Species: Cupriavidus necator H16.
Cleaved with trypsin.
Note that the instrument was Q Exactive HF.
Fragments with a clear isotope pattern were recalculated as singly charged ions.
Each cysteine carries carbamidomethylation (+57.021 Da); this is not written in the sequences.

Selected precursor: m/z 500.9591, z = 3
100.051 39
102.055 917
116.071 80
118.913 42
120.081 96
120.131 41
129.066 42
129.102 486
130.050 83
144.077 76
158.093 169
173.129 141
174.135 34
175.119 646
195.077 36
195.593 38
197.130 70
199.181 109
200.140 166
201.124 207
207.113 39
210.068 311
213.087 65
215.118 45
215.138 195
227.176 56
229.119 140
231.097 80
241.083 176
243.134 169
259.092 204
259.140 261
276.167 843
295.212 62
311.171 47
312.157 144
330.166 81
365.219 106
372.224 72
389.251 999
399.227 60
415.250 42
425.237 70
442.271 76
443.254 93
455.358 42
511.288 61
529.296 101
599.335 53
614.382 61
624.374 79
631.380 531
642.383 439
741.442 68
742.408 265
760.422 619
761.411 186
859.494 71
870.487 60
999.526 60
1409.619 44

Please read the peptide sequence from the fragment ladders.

With a charge of 3+, the precursor at m/z 500.9591 amounts to 1499.855 Da as a neutral molecule.

y-ion series, C-terminus onward, starting at 19.018 (water plus a proton):
y1 175.119: +156.101 = R
y2 276.167: +101.048 = T
y3 389.251: +113.084 = L/I
y5 631.380: +242.129 = a gap, perhaps E + L/I, or K + N
y6 760.422: +129.042 = E
y7 859.494: +99.072 = V
Final y -> MH+: 641.37 = a gap that this step does not resolve

The b ions, taken from the N-terminus, build up from a proton (1.007):
b2 200.140: +199.133 = a gap, perhaps A + K
b4 442.271: +242.131 = a gap, perhaps E + L/I, or K + N
b5 529.296: +87.025 = S
b6 642.383: +113.087 = L/I
b7 741.442: +99.059 = V
b8 870.487: +129.045 = E
b9 999.526: +129.039 = E

From b 999.526, y 389.251 and the neutral mass: 113.09 = L/I

So far the sequence reads [199.133][242.131]SLVEELLTR, with masses in place of the unread parts. Each L may be isoleucine.

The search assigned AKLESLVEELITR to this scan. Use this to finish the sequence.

199.133 Da is AK, whose residues add up to 199.132.
242.131 Da is LE, whose residues add up to 242.127.
The peptide's calculated mass is 1499.856 Da.

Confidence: 98%
Peak assignments: 389.251 (y3), 102.055 (E immonium), 276.167 (y2), 175.119 (y1), 760.422 (y6), 631.380 (y5), 642.383 (b6), 742.408 (y6-H2O), 259.140 (y2-NH3), 201.124 (internal SL), 259.092 (internal EE), 215.138 (internal IT), 241.083 (internal EE-H2O), 243.134 (internal LE), 158.093 (y1-NH3), 200.140 (b2), 312.157 (internal LES-H2O), 173.129 (internal SL-CO), 229.119 (internal VE), 199.181 (internal LI-CO), 529.296 (b5), 443.254 (internal LESL), 330.166 (internal LES), 231.097 (internal EE-CO), 624.374 (b6-H2O), 442.271 (b4), 372.224 (y3-NH3), 859.494 (y7), 425.237 (b4-NH3), 197.130 (internal IT-H2O), 741.442 (b7), 295.212 (b3-H2O), 511.288 (b5-H2O), 870.487 (b8), 999.526 (b9), 227.176 (internal LI)